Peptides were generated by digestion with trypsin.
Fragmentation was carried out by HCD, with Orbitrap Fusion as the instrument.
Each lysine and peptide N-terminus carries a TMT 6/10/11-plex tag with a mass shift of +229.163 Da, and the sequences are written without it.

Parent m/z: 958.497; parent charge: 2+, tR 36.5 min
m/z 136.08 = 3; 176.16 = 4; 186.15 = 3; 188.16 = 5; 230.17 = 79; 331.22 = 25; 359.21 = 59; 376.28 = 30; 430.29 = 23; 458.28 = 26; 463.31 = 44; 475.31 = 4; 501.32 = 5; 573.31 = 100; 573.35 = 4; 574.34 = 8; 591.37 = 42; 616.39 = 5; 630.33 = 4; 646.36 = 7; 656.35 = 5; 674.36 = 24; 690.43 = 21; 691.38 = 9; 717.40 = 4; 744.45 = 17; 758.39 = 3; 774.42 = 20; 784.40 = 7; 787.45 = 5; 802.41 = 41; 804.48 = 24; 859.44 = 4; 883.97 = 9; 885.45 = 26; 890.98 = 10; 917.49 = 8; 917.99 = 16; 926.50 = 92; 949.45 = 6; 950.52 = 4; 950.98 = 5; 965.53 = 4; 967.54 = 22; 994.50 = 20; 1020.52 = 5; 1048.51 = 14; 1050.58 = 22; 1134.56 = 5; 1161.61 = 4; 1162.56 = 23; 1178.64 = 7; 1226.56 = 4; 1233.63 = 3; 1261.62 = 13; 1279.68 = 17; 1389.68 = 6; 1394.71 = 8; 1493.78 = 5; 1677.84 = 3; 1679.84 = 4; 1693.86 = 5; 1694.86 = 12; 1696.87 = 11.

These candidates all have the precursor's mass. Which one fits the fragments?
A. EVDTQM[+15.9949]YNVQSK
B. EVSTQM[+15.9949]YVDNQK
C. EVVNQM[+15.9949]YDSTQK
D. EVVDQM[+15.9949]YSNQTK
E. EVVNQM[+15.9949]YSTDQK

The answer is A.

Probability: 0.99
Annotated peaks: b3 (573.31), parent-CH4SO++ (926.50), tag ion (230.17), b1 (359.21), y2 (463.31), y3 (591.37), b5 (802.41), y1 (376.28), b6-CH4SO (885.45), b2 (458.28), a1 (331.22), b4 (674.36), y5 (804.48), b8-CH4SO (1162.56), a2 (430.29), y6 (967.54), y7-CH4SO (1050.58), y4 (690.43), a5 (774.42), y9-CH4SO (1279.68), b7-CH4SO (1048.51), b9-CH4SO (1261.62), y3-NH3 (574.34), y10-CH4SO (1394.71), y8-CH4SO (1178.64), a4 (646.36), b5-H2O (784.40), b10-CH4SO (1389.68), b6 (949.45), y11-CH4SO (1493.78), y5-NH3 (787.45), b4-H2O (656.35), y6-NH3 (950.52), y3-H2O (573.35), b8 (1226.56), Y immonium (136.08)